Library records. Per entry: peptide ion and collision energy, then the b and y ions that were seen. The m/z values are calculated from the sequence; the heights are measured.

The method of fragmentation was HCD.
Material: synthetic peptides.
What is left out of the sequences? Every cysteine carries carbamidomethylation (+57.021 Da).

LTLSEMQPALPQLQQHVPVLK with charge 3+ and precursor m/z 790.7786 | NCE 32
147.113: 12 (y1)
215.139: 41 (b2)
260.197: 21 (y2)
359.265: 4 (y3)
415.255: 6 (b4)
456.318: 100 (y4)
555.386: 11 (y5)
643.883: 78 (y11^2)
675.338: 5 (b6)
692.445: 11 (y6)
700.425: 21 (y12^2)
735.943: 3 (y13^2)
784.470: 63 (y14^2)
820.504: 10 (y7)
914.019: 6 (y16^2)
948.562: 11 (y8)
971.487: 4 (b9)
1022.056: 4 (y18^2)
1061.647: 11 (y9)
1112.612: 26 (b20^2)
1189.705: 6 (y10)
1286.758: 88 (y11)
1399.842: 8 (y12)
1567.932: 24 (y14)

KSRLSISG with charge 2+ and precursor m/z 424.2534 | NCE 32
163.071: 100 (y2)
276.155: 3 (y3)
286.679: 14 (b5^2)
343.221: 18 (b6^2)
363.187: 2 (y4)
372.235: 8 (b3)
386.737: 18 (b7^2)
485.319: 5 (b4)
572.352: 36 (b5)
632.373: 10 (y6)
685.436: 43 (b6)
719.405: 84 (y7)

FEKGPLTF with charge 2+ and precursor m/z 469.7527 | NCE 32
166.086: 100 (y1)
267.134: 36 (y2)
277.118: 35 (b2)
280.147: 2 (b5^2)
405.213: 3 (b3)
462.235: 7 (b4)
477.271: 4 (y4)
534.292: 3 (y5)
559.287: 3 (b5)
662.387: 25 (y6)
672.372: 17 (b6)
773.419: 12 (b7)
791.430: 11 (y7)

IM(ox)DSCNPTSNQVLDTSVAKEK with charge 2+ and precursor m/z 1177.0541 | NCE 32
147.113: 6 (y1)
261.127: 34 (b2)
276.155: 22 (y2)
376.154: 33 (b3)
404.250: 40 (y3)
463.186: 35 (b4)
475.287: 65 (y4)
574.356: 24 (y5)
623.216: 9 (b5)
661.388: 32 (y6)
737.259: 51 (b6)
762.436: 77 (y7)
808.928: 25 (y15^2)
865.950: 12 (y16^2)
877.463: 49 (y8)
945.965: 6 (y17^2)
989.481: 14 (y18^2)
990.547: 75 (y9)
1046.994: 12 (y19^2)
1089.615: 33 (y10)
1217.674: 21 (y11)
1264.493: 10 (b11)
1363.562: 6 (b12)
1418.749: 30 (y13)
1519.796: 13 (y14)
1616.849: 100 (y15)
1730.892: 16 (y16)

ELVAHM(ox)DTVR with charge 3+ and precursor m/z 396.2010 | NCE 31
175.119: 24 (y1)
243.134: 4 (b2)
274.187: 10 (y2)
375.235: 37 (y3)
387.682: 100 (y6^2)
423.200: 84 (y7^2)
472.735: 22 (y8^2)
490.262: 41 (y4)
529.277: 3 (y9^2)
637.297: 59 (y5)
774.356: 10 (y6)
845.393: 4 (y7)

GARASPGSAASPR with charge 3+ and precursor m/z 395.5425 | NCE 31
175.119: 29 (y1)
180.106: 2 (y3^2)
222.122: 5 (b5^2)
270.648: 9 (b6^2)
272.172: 18 (y2)
285.167: 7 (b3)
299.159: 8 (b7^2)
342.675: 12 (b8^2)
359.204: 47 (y3)
371.696: 2 (y8^2)
378.193: 6 (b9^2)
430.241: 100 (y4)
443.236: 45 (b5)
501.278: 35 (y5)
564.299: 9 (y12^2)
588.310: 18 (y6)
597.310: 34 (b7)
645.331: 16 (y7)
684.342: 20 (b8)
755.379: 6 (b9)

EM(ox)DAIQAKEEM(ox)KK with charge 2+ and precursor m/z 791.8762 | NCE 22
147.113: 17 (y1)
275.208: 17 (y2)
422.243: 8 (y3)
463.149: 17 (b4)
576.233: 17 (b5)
596.324: 50 (y10^2)
653.837: 17 (y11^2)
680.328: 17 (y5)
718.823: 100 (b12^2)
727.355: 33 (y12^2)
775.329: 25 (b7)
808.423: 17 (y6)
879.460: 25 (y7)
1007.519: 33 (y8)
1161.509: 17 (b10)
1191.640: 17 (y10)
1306.667: 8 (y11)
1436.640: 17 (b12)